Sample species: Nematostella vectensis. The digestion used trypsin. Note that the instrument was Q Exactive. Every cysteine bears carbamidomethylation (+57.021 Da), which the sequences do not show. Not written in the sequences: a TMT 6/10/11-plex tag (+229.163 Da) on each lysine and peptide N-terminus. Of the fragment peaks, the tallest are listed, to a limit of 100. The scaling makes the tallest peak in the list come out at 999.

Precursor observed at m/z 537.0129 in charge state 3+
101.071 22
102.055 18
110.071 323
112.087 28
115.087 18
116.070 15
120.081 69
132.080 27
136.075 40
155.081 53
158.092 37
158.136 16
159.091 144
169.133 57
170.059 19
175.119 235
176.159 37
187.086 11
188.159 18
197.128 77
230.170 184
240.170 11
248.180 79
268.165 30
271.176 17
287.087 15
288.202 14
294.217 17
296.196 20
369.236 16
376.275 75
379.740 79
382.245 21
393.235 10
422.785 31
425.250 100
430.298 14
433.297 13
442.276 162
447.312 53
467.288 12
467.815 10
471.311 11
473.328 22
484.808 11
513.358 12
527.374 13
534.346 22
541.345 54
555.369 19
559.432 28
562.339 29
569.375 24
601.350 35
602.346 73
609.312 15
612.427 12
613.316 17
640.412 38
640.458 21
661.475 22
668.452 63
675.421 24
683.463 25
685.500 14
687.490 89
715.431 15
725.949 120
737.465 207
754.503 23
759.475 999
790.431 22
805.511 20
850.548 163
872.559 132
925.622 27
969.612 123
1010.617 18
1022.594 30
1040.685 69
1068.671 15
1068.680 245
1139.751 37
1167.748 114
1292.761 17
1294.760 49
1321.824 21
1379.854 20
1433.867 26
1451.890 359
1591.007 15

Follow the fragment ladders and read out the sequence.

Charge 3+ and m/z 537.0129 put the neutral mass of the precursor at 1608.017 Da.

Reading from the C-terminal end, the y series starts at water plus a proton (19.018):
y1 175.119: +156.101 = R
y2 288.202: +113.083 = L/I
y4 442.276: +154.074 = perhaps G + P (order unknown)
y5 541.345: +99.069 = V
y6 640.412: +99.067 = V
y7 737.465: +97.053 = P
y8 850.548: +113.083 = L/I
y10 1022.594: +172.046 = perhaps D + G (order unknown)
Remaining mass between the last y ion and MH+: 586.43 = K(+229.16) with the terminal +229.16

b ladder, starting at 1.007 for a proton, read from the N-terminus:
b 759.475: +758.468 = a gap, left open
b 872.559: +113.084 = L/I
b 969.612: +97.053 = P
b 1068.680: +99.068 = V
b 1167.748: +99.068 = V
b 1321.824: +154.076 = perhaps G + P (order unknown)
MH+ minus water minus the last b ion: 269.19 = perhaps L/I + R (order unknown)

So far the sequence reads K[172.046 Da]LPVV[154.076 Da]LR, with masses in place of the unread parts. L = Leu or Ile.

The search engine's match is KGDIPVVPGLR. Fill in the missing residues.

- GD: calculated 172.048, observed 172.046
- PG: calculated 154.074, observed 154.076
Calculated mass 1608.013 Da; observed 1608.017 Da.

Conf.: high
Assigned peaks: 112.087 imm. R-NH3, 155.081 int PG, 158.092 y(1)-NH3, 169.133 int PV-CO, 175.119 y(1), 197.128 int PV, 230.170 intact tag, 268.165 int PGL, 271.176 y(5)++, 288.202 y(2), 294.217 b(1)++, 296.196 int PVV, 369.236 y(7)++, 425.250 y(4)-NH3, 442.276 y(4), 541.345 y(5), 559.432 a(1), 640.412 y(6), 737.465 y(7), 759.475 b(3), 850.548 y(8), 872.559 b(4), 969.612 b(5), 1022.594 y(10), 1040.685 a(6), 1068.680 b(6), 1139.751 a(7), 1167.748 b(7), 1321.824 b(9)